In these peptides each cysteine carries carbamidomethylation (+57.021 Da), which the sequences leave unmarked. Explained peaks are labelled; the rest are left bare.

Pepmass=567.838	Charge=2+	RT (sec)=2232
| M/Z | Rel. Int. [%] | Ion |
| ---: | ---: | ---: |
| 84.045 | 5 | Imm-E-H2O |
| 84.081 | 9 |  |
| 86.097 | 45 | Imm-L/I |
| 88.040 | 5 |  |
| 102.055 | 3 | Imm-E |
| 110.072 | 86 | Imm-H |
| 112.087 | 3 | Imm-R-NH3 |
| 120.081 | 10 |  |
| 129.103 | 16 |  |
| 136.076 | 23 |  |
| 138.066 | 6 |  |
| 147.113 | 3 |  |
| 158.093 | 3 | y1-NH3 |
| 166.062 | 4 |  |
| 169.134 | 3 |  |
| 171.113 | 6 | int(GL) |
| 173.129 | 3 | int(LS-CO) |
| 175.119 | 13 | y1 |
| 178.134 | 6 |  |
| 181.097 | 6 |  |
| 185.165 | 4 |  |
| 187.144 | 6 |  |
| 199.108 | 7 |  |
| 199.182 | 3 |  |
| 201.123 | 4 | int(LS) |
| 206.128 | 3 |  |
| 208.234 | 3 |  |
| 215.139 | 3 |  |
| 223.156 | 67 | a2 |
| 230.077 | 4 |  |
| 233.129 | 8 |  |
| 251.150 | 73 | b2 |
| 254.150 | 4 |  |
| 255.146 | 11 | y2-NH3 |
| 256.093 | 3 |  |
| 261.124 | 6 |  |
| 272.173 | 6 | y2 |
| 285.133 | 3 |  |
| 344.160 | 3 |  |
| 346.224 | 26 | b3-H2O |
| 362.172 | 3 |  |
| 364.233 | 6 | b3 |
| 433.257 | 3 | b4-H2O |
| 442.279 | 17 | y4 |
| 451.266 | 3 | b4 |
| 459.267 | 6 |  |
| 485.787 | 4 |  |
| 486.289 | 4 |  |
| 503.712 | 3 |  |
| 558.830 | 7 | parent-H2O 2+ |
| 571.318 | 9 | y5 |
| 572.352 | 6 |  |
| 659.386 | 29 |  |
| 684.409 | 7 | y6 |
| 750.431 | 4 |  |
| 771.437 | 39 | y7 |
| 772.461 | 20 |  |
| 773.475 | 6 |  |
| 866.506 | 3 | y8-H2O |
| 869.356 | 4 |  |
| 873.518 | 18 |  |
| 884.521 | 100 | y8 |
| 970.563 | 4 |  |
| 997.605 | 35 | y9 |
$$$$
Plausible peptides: {"HLLSIEGLPR": "99%"}
Mods: none; Calculated mass: 1133.6557 Da; Explained intensity: 69%; Cleavages seen: 8 of 9; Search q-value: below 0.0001; Residues the ladder does not order: G7-L8

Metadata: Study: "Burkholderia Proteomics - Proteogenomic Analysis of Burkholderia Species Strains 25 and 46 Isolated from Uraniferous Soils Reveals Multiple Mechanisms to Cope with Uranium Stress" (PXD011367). Sample species: Burkholderia sp. H5.7(2011). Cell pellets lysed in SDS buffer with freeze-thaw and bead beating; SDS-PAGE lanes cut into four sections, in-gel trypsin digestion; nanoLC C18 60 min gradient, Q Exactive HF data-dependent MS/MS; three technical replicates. Experimental condition: strain: SRS-46; genome: SAMN08567954; material: cells; treatment: untreated (no uranium); dose: 0 µM uranium; time: 1 day; medium: 4 M medium with 0.04% yeast extract. Proteins were cut into peptides with trypsin.